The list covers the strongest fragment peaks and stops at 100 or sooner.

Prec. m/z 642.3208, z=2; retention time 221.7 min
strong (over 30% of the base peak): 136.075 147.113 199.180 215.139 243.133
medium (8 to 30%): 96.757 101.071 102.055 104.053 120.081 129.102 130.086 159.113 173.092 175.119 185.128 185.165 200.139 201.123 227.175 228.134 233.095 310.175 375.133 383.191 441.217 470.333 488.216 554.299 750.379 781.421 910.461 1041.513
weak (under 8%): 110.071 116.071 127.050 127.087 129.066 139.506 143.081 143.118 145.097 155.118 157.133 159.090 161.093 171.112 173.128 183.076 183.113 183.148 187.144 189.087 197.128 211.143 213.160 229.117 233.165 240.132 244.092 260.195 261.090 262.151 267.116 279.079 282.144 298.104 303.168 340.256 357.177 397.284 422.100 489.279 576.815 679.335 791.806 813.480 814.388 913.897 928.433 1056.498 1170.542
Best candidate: IEMENIIMYK
Estimated probability: 0.99
Mods: none; Calculated monoisotopic mass: 1282.6301 Da; Precursor mass error: -2.4 ppm; Intensity explained: 63%; Bonds covered: 8 of 9
Explained peaks: 102.06 is immonium E, 104.05 is immonium M, 129.10 is y1-H2O, 130.09 is y1-NH3, 136.08 is immonium Y, 147.11 is y1, 199.18 is internal II-CO, 200.14 is internal NI-CO, 215.14 is a2, 227.18 is internal II, 228.13 is internal NI, 233.10 is internal EM-CO, 243.13 is b2, 244.09 is internal EN, 261.09 is internal EM, 310.18 is y2, 357.18 is internal ENI, 375.13 is internal MEN, 441.22 is y3, 488.22 is internal MENI, 554.30 is y4, 781.42 is y6, 910.46 is y7, 1041.51 is y8, 1170.54 is y9

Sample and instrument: The sample comes from Trichoplax sp. H2. The sample: material: whole animals. The sample was digested using trypsin. Fragmentation by HCD; spectra measured on Q Exactive.